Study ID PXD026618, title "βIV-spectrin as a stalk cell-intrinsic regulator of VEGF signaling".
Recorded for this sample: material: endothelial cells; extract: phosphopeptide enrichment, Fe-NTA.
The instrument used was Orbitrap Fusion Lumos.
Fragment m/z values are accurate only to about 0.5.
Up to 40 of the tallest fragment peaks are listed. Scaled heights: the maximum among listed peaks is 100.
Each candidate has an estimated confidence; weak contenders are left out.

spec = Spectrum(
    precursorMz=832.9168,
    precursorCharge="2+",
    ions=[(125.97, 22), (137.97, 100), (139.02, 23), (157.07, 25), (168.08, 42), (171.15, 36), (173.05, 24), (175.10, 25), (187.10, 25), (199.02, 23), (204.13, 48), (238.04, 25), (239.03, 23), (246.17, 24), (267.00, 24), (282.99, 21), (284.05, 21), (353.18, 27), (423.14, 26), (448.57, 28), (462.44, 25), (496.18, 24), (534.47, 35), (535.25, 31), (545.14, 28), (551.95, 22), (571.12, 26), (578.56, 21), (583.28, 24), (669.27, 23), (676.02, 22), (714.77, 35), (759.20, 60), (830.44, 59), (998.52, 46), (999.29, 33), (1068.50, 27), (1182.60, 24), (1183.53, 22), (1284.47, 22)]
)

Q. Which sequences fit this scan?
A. GLLTDS(ph)PAATVLAEAR
Certainty: 98%
Other possibilities: none

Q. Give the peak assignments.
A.
- y1-H2O, 157.07
- b2, 171.15
- y1, 175.10
- y2, 246.17
- y11-H3PO4 2+, 534.47
- y11 2+, 583.28
- y8, 830.44
- y10, 998.52
- y12-H3PO4, 1182.60
- y12-H3PO4 M+1, 1183.53

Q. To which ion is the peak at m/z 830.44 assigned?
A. The peak at m/z 830.44 is the ion y8, which here means the last 8 residues (ATVLAEAR), charge 1+.